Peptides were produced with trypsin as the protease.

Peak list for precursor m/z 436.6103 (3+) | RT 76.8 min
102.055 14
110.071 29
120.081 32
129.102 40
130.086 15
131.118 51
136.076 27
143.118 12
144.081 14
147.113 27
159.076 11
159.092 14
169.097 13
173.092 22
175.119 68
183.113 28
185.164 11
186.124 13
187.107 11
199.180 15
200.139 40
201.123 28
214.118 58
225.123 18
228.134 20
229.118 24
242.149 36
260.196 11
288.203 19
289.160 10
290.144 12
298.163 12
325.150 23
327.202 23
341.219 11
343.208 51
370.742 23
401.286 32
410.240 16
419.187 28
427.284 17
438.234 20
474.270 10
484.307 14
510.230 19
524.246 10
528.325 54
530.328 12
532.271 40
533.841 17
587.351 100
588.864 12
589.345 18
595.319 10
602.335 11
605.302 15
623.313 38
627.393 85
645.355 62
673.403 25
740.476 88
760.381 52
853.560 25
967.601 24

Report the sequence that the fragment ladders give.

For the precursor at m/z 436.6103 in charge state 3+, the neutral mass is 1306.809 Da.

y series, read from the C-terminus, beginning at water plus a proton (19.018):
y1 175.119: +156.101 = R
y3 343.208: +168.089 = a gap that may be A + P (this step gives no order)
y4 528.325: +185.117 = K(+57.02)
y5 627.393: +99.068 = V
y6 740.476: +113.083 = L/I
y7 853.560: +113.084 = L/I
y8 967.601: +114.041 = N
Subtracting the last y ion from MH+: 340.22 = an unresolved gap

In the b series, reading runs from the N-terminus and begins at a proton (1.007):
b2 242.149: +241.142 = a gap that may be L/I + Q (this step gives no order)
b3 341.219: +99.070 = V

From these steps alone: [gap 241.142]VNLLVK[+57.0215][gap 168.089]R. I and L are not distinguished.

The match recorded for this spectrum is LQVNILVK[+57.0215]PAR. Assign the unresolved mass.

Gap 241.142 -> LQ (241.143)
Gap 168.089 -> PA (168.090)
The peptide's calculated mass is 1306.809 Da.

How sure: probable, 90%
Fragment matches:
- 175.119: y1
- 225.123: b2-NH3
- 242.149: b2
- 327.202: int(VNI)
- 341.219: b3
- 343.208: y3
- 370.742: y6 2+
- 427.284: y7 2+
- 438.234: b4-NH3
- 484.307: y8 2+
- 528.325: y4
- 533.841: y9 2+
- 627.393: y5
- 740.476: y6
- 853.560: y7
- 967.601: y8